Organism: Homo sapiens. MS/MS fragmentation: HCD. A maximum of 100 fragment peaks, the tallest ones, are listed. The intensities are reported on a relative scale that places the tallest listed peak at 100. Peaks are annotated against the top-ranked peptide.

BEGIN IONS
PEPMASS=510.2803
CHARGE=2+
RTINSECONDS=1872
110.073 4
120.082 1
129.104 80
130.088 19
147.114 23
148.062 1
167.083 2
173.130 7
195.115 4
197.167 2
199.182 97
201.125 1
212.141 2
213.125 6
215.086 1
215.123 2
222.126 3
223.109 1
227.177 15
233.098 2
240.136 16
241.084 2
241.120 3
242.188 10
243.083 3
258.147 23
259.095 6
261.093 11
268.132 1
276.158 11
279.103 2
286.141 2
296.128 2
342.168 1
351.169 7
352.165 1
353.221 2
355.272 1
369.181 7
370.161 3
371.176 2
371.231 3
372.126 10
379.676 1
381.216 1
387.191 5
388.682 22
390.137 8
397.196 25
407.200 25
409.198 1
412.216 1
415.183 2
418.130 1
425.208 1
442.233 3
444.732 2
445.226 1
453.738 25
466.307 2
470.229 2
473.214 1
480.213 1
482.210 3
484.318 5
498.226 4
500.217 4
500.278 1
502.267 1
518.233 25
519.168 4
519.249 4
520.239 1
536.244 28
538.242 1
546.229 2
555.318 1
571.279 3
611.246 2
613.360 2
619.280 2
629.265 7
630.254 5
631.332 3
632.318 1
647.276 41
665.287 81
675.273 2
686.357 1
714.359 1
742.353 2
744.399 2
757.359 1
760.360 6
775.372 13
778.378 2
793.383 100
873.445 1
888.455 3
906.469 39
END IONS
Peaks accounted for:
m/z 147.114: y1
m/z 276.158: y2
m/z 407.200: y3
m/z 536.244: y4
m/z 665.287: y5
m/z 793.383: y6
m/z 397.196: y6^2
m/z 906.469: y7
m/z 453.738: y7^2
m/z 227.177: b2
m/z 355.272: b3
m/z 484.318: b4
m/z 613.360: b5
m/z 744.399: b6
m/z 873.445: b7
m/z 129.104: y1-H2O
m/z 130.088: y1-NH3
m/z 258.147: y2-H2O
m/z 518.233: y4-H2O
m/z 647.276: y5-H2O
m/z 775.372: y6-H2O
m/z 388.682: y6-NH3^2
m/z 888.455: y7-H2O
m/z 444.732: y7-H2O^2
m/z 445.226: y7-NH3^2
m/z 466.307: b4-H2O
m/z 199.182: a2
m/z 233.098: EM-CO internal
m/z 241.084: EE-H2O internal
m/z 242.188: LK internal
m/z 243.083: EM-H2O internal
m/z 259.095: EE internal
m/z 261.093: EM internal
m/z 353.221: LKE-H2O internal
m/z 369.181: KEE-H2O internal
m/z 371.231: LKE internal
m/z 372.126: EEM-H2O internal
m/z 387.191: KEE internal
m/z 390.137: EEM internal
m/z 500.278: LKEE internal
Leading candidate: ILKEEMEK
How sure: 0.99
PTMs: none
Elemental formula: C44H78N10O15S
Monoisotopic mass: 1018.5369 Da
Error: +9.0 ppm
Intensity explained: 83%